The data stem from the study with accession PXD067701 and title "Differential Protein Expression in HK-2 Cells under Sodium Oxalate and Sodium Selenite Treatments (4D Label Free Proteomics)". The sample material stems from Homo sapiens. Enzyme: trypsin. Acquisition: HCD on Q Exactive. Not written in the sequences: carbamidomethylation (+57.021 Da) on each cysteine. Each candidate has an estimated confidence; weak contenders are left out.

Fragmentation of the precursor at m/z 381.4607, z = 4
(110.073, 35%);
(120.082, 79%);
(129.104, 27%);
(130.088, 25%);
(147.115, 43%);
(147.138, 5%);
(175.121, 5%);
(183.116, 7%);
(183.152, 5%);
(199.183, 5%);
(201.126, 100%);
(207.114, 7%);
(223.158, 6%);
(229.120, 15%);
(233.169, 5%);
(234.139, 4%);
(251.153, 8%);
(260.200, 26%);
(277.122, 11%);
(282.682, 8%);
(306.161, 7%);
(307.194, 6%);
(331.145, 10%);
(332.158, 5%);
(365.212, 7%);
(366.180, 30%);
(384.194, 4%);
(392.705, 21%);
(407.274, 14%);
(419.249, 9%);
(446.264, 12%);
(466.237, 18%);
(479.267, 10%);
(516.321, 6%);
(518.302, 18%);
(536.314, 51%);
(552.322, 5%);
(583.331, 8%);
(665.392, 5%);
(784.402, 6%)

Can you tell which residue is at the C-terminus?
Lysine (K).

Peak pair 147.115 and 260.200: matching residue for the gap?
The two peaks differ by 113.085; this matches leucine or isoleucine (L/I), residue mass 113.084.

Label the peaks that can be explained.
y1 +K (147.12); y2 +I (260.20); y4 +GE (446.26); y5 +H (583.33); y7 +SN (784.40); y7^2+ (392.71); y8^2+ +F (466.24); b2 +DL (229.12); b3 +H (366.18); b4 +I (479.27); y1-H2O (129.10); y1-NH3 (130.09); y7-NH3^2+ (384.19); a2 (201.13); internal LH-CO (223.16); internal LH (251.15); Imm-H (110.07); Imm-F (120.08)

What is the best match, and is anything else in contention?
DLHILFSNHGEIK - 99%